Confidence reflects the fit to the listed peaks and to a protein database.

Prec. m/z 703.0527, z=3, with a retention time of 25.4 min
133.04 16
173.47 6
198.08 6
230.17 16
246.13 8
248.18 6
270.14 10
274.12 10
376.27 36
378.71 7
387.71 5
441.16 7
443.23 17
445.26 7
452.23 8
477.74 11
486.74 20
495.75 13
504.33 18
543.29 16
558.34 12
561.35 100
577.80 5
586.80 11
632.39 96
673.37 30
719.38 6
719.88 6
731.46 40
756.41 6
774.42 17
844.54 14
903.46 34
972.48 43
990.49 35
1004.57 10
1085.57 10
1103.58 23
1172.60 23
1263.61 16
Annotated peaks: 133.04 Imm-C(cam); 230.17 tag ion; 246.13 internal LC[Carbamidomethyl]-CO; 274.12 internal LC[Carbamidomethyl]; 376.27 y1+; 445.26 b3+; 504.33 y2+; 558.34 b4+; 561.35 y3+; 632.39 y4+; 673.37 b5+; 731.46 y5+; 756.41 b6-H2O+; 774.42 b6+; 844.54 y6+; 903.46 b7+; 972.48 b8-H2O+; 990.49 b8+; 1004.57 y7+; 1085.57 b9-H2O+; 1103.58 b9+; 1263.61 b10+
Suggested sequence: [TMT6plex]-SGALDTESLC[Carbamidomethyl]LVAGQK[TMT6plex] (99%)
Molecular formula: C84[13C]8H157N21[15N]2O30S
Calculated monoisotopic mass: 2106.1397 Da
Precursor error: -1.6 ppm
Explained intensity: 76%
Bonds covered: 13 of 15
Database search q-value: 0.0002
Protein match: Exosome complex component RRP45 (CTHT_0027490, G0S755)
Position in protein: 114-129
Precursor neutral mass: 2106.136 Da

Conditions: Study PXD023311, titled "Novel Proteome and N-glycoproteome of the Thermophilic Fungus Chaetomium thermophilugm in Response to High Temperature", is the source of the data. The biological source of the sample is Thermochaetoides thermophila. The sample: strain: CGMCC 3.17990; material: mycelium; medium: CCM medium; time: 3 days growth; temperature: 30, 50 and 55 °C mixed in one TMT set; fraction: 3. Digestion enzyme: trypsin. Instrument: Q Exactive Plus, HCD.